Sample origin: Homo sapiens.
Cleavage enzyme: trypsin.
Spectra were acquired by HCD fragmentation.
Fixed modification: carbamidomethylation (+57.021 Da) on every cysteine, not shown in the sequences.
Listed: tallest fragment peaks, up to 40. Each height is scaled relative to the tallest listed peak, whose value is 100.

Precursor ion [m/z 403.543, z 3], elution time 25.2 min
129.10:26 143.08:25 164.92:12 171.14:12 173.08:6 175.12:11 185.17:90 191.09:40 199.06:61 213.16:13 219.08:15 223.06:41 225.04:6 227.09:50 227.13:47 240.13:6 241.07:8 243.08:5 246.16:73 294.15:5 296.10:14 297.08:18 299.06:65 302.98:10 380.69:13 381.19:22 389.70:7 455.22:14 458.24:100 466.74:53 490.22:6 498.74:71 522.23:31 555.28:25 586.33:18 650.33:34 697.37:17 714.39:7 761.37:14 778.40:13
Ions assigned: 294.15 [y(2)]; 522.23 [y(5)]; 650.33 [y(6)]; 778.40 [y(7)]; 389.70 [y(7)^2]; 455.22 [y(8)^2]; 498.74 [y(9)^2]; 555.28 [y(10)^2]; 213.16 [b(2)]; 458.24 [b(9)^2]; 129.10 [y(1)-18]; 586.33 [y(6)-64]; 714.39 [y(7)-64]; 761.37 [y(7)-17]; 381.19 [y(7)-17^2]; 466.74 [y(9)-64^2]; 490.22 [y(9)-17^2]; 185.17 [a(2)]; 191.09 [internal-SM-28]; 219.08 [internal-SM]
Rank 1: VISMQKGGNM[+15.9949]K (very strong, 99%)
Modified residues: oxidation on M10
Formula: C49H89N15O16S2
Backbone bonds with an ion: 7 of 10
From protein: Creatine kinase B-type (CKB, P12277)
Residues the ladder does not order: G7-N9, M10-K11